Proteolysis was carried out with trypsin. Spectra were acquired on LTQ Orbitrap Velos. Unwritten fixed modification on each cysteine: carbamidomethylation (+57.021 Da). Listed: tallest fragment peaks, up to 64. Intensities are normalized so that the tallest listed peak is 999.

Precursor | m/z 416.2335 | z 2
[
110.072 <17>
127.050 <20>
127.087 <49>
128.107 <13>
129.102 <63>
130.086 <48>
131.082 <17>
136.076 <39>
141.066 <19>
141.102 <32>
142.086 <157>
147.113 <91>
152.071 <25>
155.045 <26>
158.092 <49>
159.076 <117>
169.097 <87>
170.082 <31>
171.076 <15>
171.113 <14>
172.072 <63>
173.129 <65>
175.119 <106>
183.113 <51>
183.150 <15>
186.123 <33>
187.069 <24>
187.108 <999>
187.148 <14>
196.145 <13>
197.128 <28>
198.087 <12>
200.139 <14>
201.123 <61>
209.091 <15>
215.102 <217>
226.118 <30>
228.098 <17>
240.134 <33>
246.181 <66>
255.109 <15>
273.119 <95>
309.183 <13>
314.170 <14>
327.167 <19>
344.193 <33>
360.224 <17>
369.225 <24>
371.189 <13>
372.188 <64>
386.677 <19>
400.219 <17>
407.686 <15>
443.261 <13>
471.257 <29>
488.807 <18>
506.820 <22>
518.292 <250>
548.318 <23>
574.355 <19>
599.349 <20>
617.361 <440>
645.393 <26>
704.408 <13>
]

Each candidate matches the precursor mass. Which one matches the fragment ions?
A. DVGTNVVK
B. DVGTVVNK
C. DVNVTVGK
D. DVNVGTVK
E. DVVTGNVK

Choice E (DVVTGNVK).

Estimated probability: 0.90
Assignments:
y1-18 129.102
y1-17 130.086
TG-28 internal 131.082
TG-18 internal 141.066
y1 147.113
TG internal 159.076
GN internal 172.072
VT-28 internal 173.129
VT-18 internal 183.113
a2 187.108
VT internal 201.123
b2 215.102
y2 246.181
TGN-18 internal 255.109
TGN internal 273.119
y6^2 309.183
b3 314.170
y3 360.224
VTGN internal 372.188
y4-17 400.219
y5 518.292
y6-18 599.349
y6 617.361